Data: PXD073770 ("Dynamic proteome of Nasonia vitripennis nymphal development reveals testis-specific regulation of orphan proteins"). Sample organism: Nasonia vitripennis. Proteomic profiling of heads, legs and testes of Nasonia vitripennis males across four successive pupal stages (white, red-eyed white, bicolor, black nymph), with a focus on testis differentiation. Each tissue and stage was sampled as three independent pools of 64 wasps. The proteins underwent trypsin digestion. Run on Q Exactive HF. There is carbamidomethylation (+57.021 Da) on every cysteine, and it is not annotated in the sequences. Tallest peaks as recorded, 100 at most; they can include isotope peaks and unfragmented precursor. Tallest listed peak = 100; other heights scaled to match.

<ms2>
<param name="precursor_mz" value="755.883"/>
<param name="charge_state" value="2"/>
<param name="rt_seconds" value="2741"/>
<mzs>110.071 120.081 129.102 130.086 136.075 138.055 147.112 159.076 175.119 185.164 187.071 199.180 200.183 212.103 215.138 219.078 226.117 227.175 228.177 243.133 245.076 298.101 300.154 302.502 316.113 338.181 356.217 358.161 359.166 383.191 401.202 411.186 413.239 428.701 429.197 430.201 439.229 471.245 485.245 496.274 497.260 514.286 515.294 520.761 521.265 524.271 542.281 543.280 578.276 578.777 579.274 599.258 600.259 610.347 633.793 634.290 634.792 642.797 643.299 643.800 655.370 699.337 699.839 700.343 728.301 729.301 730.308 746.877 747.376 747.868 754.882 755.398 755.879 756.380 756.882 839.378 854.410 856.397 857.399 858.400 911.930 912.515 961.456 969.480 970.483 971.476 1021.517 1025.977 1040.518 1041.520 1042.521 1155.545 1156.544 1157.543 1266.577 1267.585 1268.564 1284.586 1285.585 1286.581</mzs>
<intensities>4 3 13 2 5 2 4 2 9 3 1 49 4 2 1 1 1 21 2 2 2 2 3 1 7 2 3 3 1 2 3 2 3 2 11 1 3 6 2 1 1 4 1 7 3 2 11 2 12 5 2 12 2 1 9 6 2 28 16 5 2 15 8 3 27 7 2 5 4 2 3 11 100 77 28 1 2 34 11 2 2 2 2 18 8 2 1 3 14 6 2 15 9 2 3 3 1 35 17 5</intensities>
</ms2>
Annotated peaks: 175.119 [y1] | 338.181 [y2] | 439.229 [y3] | 599.258 [y4] | 728.301 [y5] | 856.397 [y6] | 428.701 [y6(2+)] | 969.480 [y7] | 485.245 [y7(2+)] | 1040.518 [y8] | 520.761 [y8(2+)] | 1155.545 [y9] | 578.276 [y9(2+)] | 1284.586 [y10] | 642.797 [y10(2+)] | 699.337 [y11(2+)] | 227.175 [b2] | 356.217 [b3] | 471.245 [b4] | 542.281 [b5] | 655.370 [b6] | 1266.577 [y10-H2O] | 633.793 [y10-H2O(2+)] | 524.271 [b5-H2O] | 199.180 [a2] | 514.286 [a5] | 746.877 [precursor-H2O(2+)] | 755.879 [precursor(2+)] | 159.076 [int. DA-CO] | 187.071 [int. DA] | 215.138 [int. IE-CO] | 243.133 [int. IE] | 245.076 [int. ED] | 298.101 [int. EDA-H2O] | 300.154 [int. DAL] | 316.113 [int. EDA] | 358.161 [int. IED] | 429.197 [int. IEDA] | 136.075 [imm Y] | 200.183 [a2 isotope] | 228.177 [b2 isotope] | 359.166 [int. IED isotope] | 430.201 [int. IEDA isotope] | 515.294 [a5 isotope] | 521.265 [y8(2+) isotope] | 543.280 [b5 isotope] | 578.777 [y9(2+) isotope] | 579.274 [y9(2+) 2nd isotope] | 600.259 [y4 isotope] | 634.290 [y10-H2O(2+) isotope] | 634.792 [y10-H2O(2+) 2nd isotope] | 643.299 [y10(2+) isotope] | 643.800 [y10(2+) 2nd isotope] | 699.839 [y11(2+) isotope] | 700.343 [y11(2+) 2nd isotope] | 729.301 [y5 isotope] | 730.308 [y5 2nd isotope] | 747.376 [precursor-H2O(2+) isotope] | 756.380 [precursor(2+) isotope] | 756.882 [precursor(2+) 2nd isotope] | 857.399 [y6 isotope] | 858.400 [y6 2nd isotope] | 970.483 [y7 isotope] | 1041.520 [y8 isotope] | 1042.521 [y8 2nd isotope] | 1156.544 [y9 isotope] | 1157.543 [y9 2nd isotope] | 1267.585 [y10-H2O isotope] | 1285.585 [y10 isotope] | 1286.581 [y10 2nd isotope]
Interpretation: LIEDALKECTYR (confidence 0.99)
Mods: only the fixed ones
Formula: C65H107N17O22S
Calculated mass: 1509.7497 Da
Intensity explained: 90%
Cleavages seen: 11 of 11
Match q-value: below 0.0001
Precursor neutral mass: 1509.751 Da